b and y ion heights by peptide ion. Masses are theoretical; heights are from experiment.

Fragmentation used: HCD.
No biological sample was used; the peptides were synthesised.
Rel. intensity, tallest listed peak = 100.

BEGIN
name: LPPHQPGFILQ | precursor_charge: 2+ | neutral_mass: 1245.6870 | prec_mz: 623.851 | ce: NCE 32
#m/e  height  assignment
147.076  100  y1
987.541  78  b9
260.160  74  y2
874.457  72  b8
573.314  44  b5
437.732  30  b8²⁺
1100.625  29  b10
674.387  19  y6
1036.557  16  y9
494.274  14  b9²⁺
211.144  10  b2
445.256  5  b4
727.389  3  b7
1133.610  3  y10
567.309  3  y10²⁺
373.245  2  y3
802.446  2  y7
939.505  1  y8
670.367  1  b6
364.198  1  b7²⁺
550.816  1  b10²⁺
END

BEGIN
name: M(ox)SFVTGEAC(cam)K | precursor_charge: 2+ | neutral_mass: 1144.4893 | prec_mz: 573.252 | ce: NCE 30
#m/e  height  assignment
665.292  100  y6
764.361  63  y7
235.075  62  b2
564.245  51  y5
911.429  38  y8
382.143  32  b3
147.113  30  y1
307.143  19  y2
998.461  18  y9
378.181  11  y3
END

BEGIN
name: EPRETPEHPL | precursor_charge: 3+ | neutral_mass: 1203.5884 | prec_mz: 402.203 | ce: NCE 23
#m/e  height  assignment
592.309  100  y5
296.658  60  y5²⁺
229.155  26  y2
366.214  13  y3
538.280  7  y9²⁺
839.389  2  b7
488.728  2  b8²⁺
613.294  2  b5
693.357  2  y6
347.182  2  y6²⁺
132.102  1  y1
227.103  1  b2
307.151  1  b5²⁺
383.204  1  b3
END

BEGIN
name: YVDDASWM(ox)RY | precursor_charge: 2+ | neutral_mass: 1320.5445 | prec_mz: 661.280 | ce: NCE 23
#m/e  height  assignment
1059.420  100  y8
263.139  40  b2
758.329  31  y5
829.366  16  y6
944.393  15  y7
671.297  14  y4
378.166  10  b3
493.193  8  b4
564.230  8  b5
1158.488  7  y9
485.218  7  y3
579.748  5  y9²⁺
338.182  5  y2
651.262  3  b6
182.081  1  y1
984.377  1  b8
1140.478  1  b9
837.341  1  b7
END

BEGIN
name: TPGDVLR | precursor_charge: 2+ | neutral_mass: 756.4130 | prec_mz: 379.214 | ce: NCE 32
#m/e  height  assignment
559.320  100  y5
328.690  73  y6²⁺
387.271  28  y3
656.373  20  y6
502.298  18  y4
175.119  16  y1
288.203  6  y2
199.108  5  b2
256.129  1  b3
371.156  1  b4
END

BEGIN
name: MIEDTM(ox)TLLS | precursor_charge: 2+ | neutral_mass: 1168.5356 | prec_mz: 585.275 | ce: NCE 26
#m/e  height  assignment
219.134  100  y2
838.332  77  b7
951.416  53  b8
245.132  44  b2
106.050  29  y1
END

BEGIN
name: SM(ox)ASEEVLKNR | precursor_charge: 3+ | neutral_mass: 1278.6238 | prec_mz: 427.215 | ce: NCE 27
#m/e  height  assignment
523.285  100  y9²⁺
487.767  30  y8²⁺
530.341  21  y4
417.257  17  y3
235.075  14  b2
629.409  8  y5
444.251  8  y7²⁺
758.452  7  y6
289.162  6  y2
379.730  5  y6²⁺
596.803  5  y10²⁺
315.208  4  y5²⁺
265.674  3  y4²⁺
887.495  3  y7
175.119  3  y1
306.112  2  b3
651.229  1  b6
974.527  1  y8
209.132  1  y3²⁺
522.186  1  b5
393.144  1  b4
750.297  1  b7
END

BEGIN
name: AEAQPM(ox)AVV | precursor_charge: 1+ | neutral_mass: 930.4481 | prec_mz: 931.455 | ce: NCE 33
#m/e  height  assignment
532.280  100  y5
201.087  36  b2
272.124  16  b3
715.308  9  b7
400.183  9  b4
644.271  5  b6
435.227  4  y4
814.376  4  b8
497.235  3  b5
217.155  2  y2
END

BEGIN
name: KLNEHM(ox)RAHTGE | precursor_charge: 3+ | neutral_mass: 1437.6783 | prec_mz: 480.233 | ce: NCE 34
#m/e  height  assignment
148.060  100  y1
646.320  86  b11²⁺
567.285  30  b9²⁺
655.799  25  y11²⁺
617.809  8  b10²⁺
817.362  8  y7
306.130  5  y3
205.082  5  y2
END